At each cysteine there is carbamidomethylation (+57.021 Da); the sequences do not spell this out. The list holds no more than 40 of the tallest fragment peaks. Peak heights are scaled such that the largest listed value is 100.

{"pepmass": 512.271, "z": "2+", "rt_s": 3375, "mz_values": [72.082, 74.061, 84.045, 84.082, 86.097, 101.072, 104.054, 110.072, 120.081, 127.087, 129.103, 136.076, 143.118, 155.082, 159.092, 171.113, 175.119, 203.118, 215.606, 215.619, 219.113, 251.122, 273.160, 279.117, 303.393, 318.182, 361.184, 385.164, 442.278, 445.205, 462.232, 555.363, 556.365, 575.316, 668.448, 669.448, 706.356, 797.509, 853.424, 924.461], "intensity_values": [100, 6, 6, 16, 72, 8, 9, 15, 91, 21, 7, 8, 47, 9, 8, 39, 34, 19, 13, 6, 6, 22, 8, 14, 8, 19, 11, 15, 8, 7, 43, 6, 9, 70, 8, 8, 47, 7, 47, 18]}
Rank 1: VAFMITGER [0.99]
Mods: none; Elemental formula: C45H74N12O13S; Intensity explained: 77%; Backbone bonds with an ion: 7 of 8; Order not shown by the fragments: G7-E8
Fragment annotation: y1 = 175.119 | y3 = 361.184 | y4 = 462.232 | y5 = 575.316 | y6 = 706.356 | y7 = 853.424 | y8 = 924.461 | b2 = 171.113 | b3 = 318.182 | y4-NH3 = 445.205 | a2 = 143.118 | internal AF = 219.113 | internal FM-CO = 251.122 | internal FM = 279.117 | Imm-V = 72.082 | Imm-T = 74.061 | Imm-E-H2O = 84.045 | Imm-L/I = 86.097 | Imm-M = 104.054 | Imm-F = 120.081

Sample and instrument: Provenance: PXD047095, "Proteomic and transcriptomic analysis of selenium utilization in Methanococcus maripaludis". Sample origin: Methanococcus maripaludis. Conditions of this sample: strain: JJ (DSM 2067); genome: CP026606; material: cells; medium: McSe medium. Enzyme: trypsin. Recorded with HCD fragmentation (instrument: Q Exactive).